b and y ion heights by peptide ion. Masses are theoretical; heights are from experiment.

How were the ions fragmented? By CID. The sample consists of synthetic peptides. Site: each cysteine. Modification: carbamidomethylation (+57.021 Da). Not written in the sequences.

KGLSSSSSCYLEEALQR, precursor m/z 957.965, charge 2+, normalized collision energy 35
1786.828 | 32 y16 / 1740.811 | 16 b16 / 1729.806 | 10 y15
1616.722 | 58 y14 / 1612.752 | 22 b15 / 1529.690 | 64 y13
1499.668 | 19 b14 / 1442.658 | 76 y12 / 1428.631 | 42 b13
1355.626 | 90 y11 / 1299.589 | 54 b12 / 1268.594 | 100 y10
1181.562 | 73 y9 / 1170.546 | 39 b11 / 1057.462 | 29 b10
1021.531 | 82 y8 / 894.399 | 52 b9 / 893.917 | 19 y16^2
865.407 | 7 y15^2 / 858.468 | 89 y7 / 808.865 | 11 y14^2
806.880 | 2 b15^2 / 765.349 | 5 y13^2 / 750.338 | 4 b14^2
745.384 | 93 y6 / 734.368 | 13 b8 / 721.833 | 2 y12^2
714.819 | 5 b13^2 / 678.317 | 1 y11^2 / 650.298 | 5 b12^2
647.336 | 13 b7 / 634.801 | 2 y10^2 / 616.341 | 99 y5
591.285 | 2 y9^2 / 560.304 | 40 b6 / 529.235 | 2 b10^2
511.269 | 1 y8^2 / 487.299 | 69 y4 / 473.272 | 14 b5
416.262 | 22 y3 / 386.240 | 8 b4 / 303.178 | 11 y2
299.208 | 4 b3

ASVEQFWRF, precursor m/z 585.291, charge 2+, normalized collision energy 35
1098.537 | 1 y8 / 1011.505 | 3 y7 / 1004.495 | 14 b8
912.436 | 18 y6 / 848.394 | 14 b7 / 783.394 | 20 y5
662.314 | 10 b6 / 655.335 | 26 y4 / 549.772 | 3 y8^2
515.246 | 10 b5 / 508.267 | 29 y3 / 506.256 | 20 y7^2
502.751 | 100 b8^2 / 456.722 | 2 y6^2 / 392.200 | 2 y5^2
387.187 | 8 b4 / 322.187 | 33 y2 / 258.145 | 3 b3
166.086 | 1 y1

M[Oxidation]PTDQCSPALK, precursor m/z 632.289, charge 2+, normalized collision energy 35
1117.465 | 31 b10 / 1116.535 | 16 y10 / 1019.483 | 82 y9
1004.381 | 16 b9 / 933.344 | 1 b8 / 918.435 | 61 y8
836.291 | 18 b7 / 803.408 | 49 y7 / 749.259 | 9 b6
675.349 | 63 y6 / 589.229 | 15 b5 / 558.771 | 36 y10^2
515.319 | 60 y5 / 510.245 | 19 y9^2 / 461.170 | 21 b4
459.721 | 4 y8^2 / 428.287 | 100 y4 / 402.208 | 9 y7^2
346.143 | 6 b3 / 331.234 | 5 y3 / 260.197 | 14 y2
245.095 | 49 b2

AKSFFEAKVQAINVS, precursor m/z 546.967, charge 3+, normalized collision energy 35
1320.731 | 1 b12 / 1207.647 | 1 b11 / 1136.610 | 1 b10
1058.584 | 1 y10 / 1008.551 | 1 b9 / 909.483 | 1 b8
858.504 | 1 y8 / 784.428 | 1 y14^2 / 781.388 | 1 b7
767.425 | 100 b14^2 / 730.409 | 1 y7 / 720.380 | 1 y13^2
717.891 | 60 b13^2 / 710.351 | 1 b6 / 676.864 | 1 y12^2
660.869 | 22 b12^2 / 631.341 | 1 y6 / 604.327 | 3 b11^2
603.330 | 1 y11^2 / 581.308 | 1 b5 / 568.809 | 6 b10^2
504.779 | 1 b9^2 / 503.282 | 9 y5 / 455.245 | 1 b8^2
434.240 | 1 b4 / 432.245 | 1 y4 / 391.198 | 1 b7^2
355.679 | 1 b6^2 / 319.161 | 2 y3 / 291.158 | 1 b5^2
287.171 | 1 b3 / 205.118 | 1 y2 / 200.139 | 1 b2

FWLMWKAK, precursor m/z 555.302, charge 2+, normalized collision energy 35
963.491 | 8 b7 / 962.528 | 4 y7 / 892.454 | 2 b6
776.449 | 100 y6 / 764.359 | 4 b5 / 663.365 | 37 y5
578.280 | 2 b4 / 532.324 | 20 y4 / 482.249 | 15 b7^2
481.768 | 15 y7^2 / 447.239 | 15 b3 / 388.728 | 1 y6^2
346.245 | 4 y3 / 334.155 | 49 b2 / 218.150 | 3 y2

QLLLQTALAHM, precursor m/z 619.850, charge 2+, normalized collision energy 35
1110.634 | 1 y10 / 1089.641 | 1 b10 / 997.550 | 48 y9
952.583 | 7 b9 / 884.466 | 51 y8 / 881.545 | 6 b8
771.382 | 79 y7 / 768.461 | 8 b7 / 697.424 | 4 b6
643.323 | 100 y6 / 596.377 | 14 b5 / 545.324 | 44 b10^2
542.276 | 46 y5 / 499.279 | 14 y9^2 / 471.238 | 71 y4
468.318 | 16 b4 / 442.737 | 10 y8^2 / 386.195 | 4 y7^2
358.154 | 31 y3 / 355.234 | 31 b3 / 322.165 | 5 y6^2
287.117 | 24 y2 / 271.641 | 1 y5^2 / 242.150 | 18 b2

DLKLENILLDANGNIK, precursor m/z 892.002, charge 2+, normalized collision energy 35
1636.891 | 6 b15 / 1554.885 | 1 y14 / 1523.806 | 4 b14
1426.790 | 43 y13 / 1409.763 | 6 b13 / 1352.742 | 5 b12
1313.706 | 54 y12 / 1238.699 | 8 b11 / 1184.663 | 53 y11
1167.662 | 36 b10 / 1070.620 | 21 y10 / 1052.635 | 31 b9
957.536 | 100 y9 / 939.551 | 24 b8 / 844.452 | 57 y8
834.488 | 69 y15^2 / 826.467 | 36 b7 / 818.949 | 7 b15^2
777.946 | 47 y14^2 / 762.407 | 3 b14^2 / 731.368 | 55 y7
713.383 | 8 b6 / 657.357 | 1 y12^2 / 616.341 | 45 y6
599.340 | 25 b5 / 592.835 | 1 y11^2 / 584.335 | 2 b10^2
545.304 | 9 y5 / 526.821 | 1 b9^2 / 470.297 | 28 b4
470.279 | 28 b8^2 / 431.261 | 7 y4 / 422.730 | 1 y8^2
374.240 | 2 y3 / 357.213 | 7 b3 / 260.197 | 1 y2

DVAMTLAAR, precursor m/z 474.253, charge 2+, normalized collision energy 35
832.471 | 1 y8 / 773.386 | 5 b8 / 733.403 | 100 y7
702.349 | 10 b7 / 662.365 | 34 y6 / 631.312 | 16 b6
531.325 | 52 y5 / 518.228 | 14 b5 / 430.277 | 30 y4
417.180 | 28 b4 / 367.205 | 6 y7^2 / 331.686 | 3 y6^2
317.193 | 26 y3 / 286.140 | 30 b3 / 266.166 | 1 y5^2
246.156 | 30 y2 / 215.103 | 53 b2 / 175.119 | 10 y1

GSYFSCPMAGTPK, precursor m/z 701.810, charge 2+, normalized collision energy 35
1258.559 | 1 y11 / 1256.507 | 2 b12 / 1159.455 | 31 b11
1095.496 | 34 y10 / 1058.407 | 12 b10 / 1001.386 | 16 b9
948.428 | 100 y9 / 930.348 | 17 b8 / 861.396 | 61 y8
799.308 | 2 b7 / 673.299 | 11 y12^2 / 629.783 | 46 y11^2
604.312 | 3 y6 / 548.252 | 22 y10^2 / 542.225 | 14 b5
473.272 | 12 y5 / 455.193 | 15 b4 / 431.202 | 3 y8^2
402.235 | 13 y4 / 351.186 | 1 y7^2 / 345.213 | 9 y3
308.124 | 9 b3 / 244.166 | 17 y2